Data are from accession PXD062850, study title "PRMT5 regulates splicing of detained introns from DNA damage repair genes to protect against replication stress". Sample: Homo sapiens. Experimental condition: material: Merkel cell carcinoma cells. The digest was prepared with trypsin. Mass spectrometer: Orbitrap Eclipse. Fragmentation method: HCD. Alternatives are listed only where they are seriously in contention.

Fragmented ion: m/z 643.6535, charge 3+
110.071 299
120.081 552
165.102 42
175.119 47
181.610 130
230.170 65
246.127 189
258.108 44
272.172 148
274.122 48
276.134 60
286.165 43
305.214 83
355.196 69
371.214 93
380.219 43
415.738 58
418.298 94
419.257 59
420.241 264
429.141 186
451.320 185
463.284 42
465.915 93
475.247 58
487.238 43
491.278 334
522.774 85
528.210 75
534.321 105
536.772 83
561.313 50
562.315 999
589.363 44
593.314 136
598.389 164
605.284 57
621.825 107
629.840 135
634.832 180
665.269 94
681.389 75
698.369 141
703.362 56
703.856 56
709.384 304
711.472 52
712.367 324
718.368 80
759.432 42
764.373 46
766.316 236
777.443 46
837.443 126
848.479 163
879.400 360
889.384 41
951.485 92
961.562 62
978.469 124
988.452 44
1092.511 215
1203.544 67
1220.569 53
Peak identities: 110.071 = H immonium; 120.081 = F immonium; 246.127 = internal C[Carbamidomethyl]L-CO; 274.122 = internal C[Carbamidomethyl]L; 276.134 = internal FQ; 305.214 = intact tag; 420.241 = b1; 429.141 = y3; 463.284 = a2; 491.278 = b2; 528.210 = y4; 534.321 = a3; 562.315 = b3; 665.269 = y5; 681.389 = a4; 709.384 = b4; 766.316 = y6; 837.443 = b5; 879.400 = y7; 951.485 = b6; 978.469 = y8; 1092.511 = y9; 1203.544 = y10-NH3; 1220.569 = y10
Interpretation: [TMTpro]-DAAFQNVLTHVC[Carbamidomethyl]LD, carrying a sodium ion in place of a proton (+21.982 Da) at an undetermined site
Estimated probability: 0.90
Species: Homo sapiens